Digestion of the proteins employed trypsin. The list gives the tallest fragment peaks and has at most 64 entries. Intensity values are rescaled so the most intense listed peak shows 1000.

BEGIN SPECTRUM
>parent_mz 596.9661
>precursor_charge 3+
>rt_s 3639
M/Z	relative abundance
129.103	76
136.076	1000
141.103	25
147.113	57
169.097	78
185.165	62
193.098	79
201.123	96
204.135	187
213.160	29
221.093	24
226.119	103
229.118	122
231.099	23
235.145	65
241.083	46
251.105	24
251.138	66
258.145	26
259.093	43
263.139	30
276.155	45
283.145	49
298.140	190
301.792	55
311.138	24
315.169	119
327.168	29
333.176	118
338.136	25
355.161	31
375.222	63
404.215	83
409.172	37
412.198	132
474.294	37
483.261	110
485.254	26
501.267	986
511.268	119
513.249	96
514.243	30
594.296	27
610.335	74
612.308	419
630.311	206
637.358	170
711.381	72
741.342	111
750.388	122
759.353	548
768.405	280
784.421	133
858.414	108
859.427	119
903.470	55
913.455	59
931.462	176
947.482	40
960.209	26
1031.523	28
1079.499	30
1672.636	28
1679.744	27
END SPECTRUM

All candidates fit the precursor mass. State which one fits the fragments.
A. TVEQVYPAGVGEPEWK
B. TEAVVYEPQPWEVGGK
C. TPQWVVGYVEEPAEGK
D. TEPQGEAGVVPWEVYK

C
Matched b and y ions by option: 2 for A, 3 for B, 15 for C and 2 for D.

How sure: 99%
Fragment matches: 147.11 = y1 | 204.14 = y2 | 333.18 = y3 | 404.22 = y4 | 501.27 = y5 | 251.14 = y5^2+ | 630.31 = y6 | 759.35 = y7 | 858.41 = y8 | 327.17 = b3 | 513.25 = b4 | 612.31 = b5 | 711.38 = b6 | 768.41 = b7 | 931.46 = b8 | 129.10 = y1-H2O | 315.17 = y3-H2O | 483.26 = y5-H2O | 741.34 = y7-H2O | 750.39 = b7-H2O | 913.46 = b8-H2O | 485.25 = a4 | 903.47 = a8 | 141.10 = int PA-CO | 169.10 = int PA | 193.10 = int GY-CO | 201.12 = int VE-CO | 221.09 = int GY | 226.12 = int PQ | 229.12 = int VE | 231.10 = int EE-CO | 235.15 = int YV-CO | 241.08 = int EE-H2O | 259.09 = int EE | 263.14 = int YV | 298.14 = int EPA | 355.16 = int PAEG | 412.20 = int PQW | 511.27 = int PQWV | 610.34 = int PQWVV | 136.08 = imm Y
Another precursor seems to contribute: VISQGDAGDYFYVVEK (3+, m/z 597.29): 213.16 = b2 | 276.16 = y2 | 375.22 = y3 | 474.29 = y4 | 637.36 = y5 | 784.42 = y6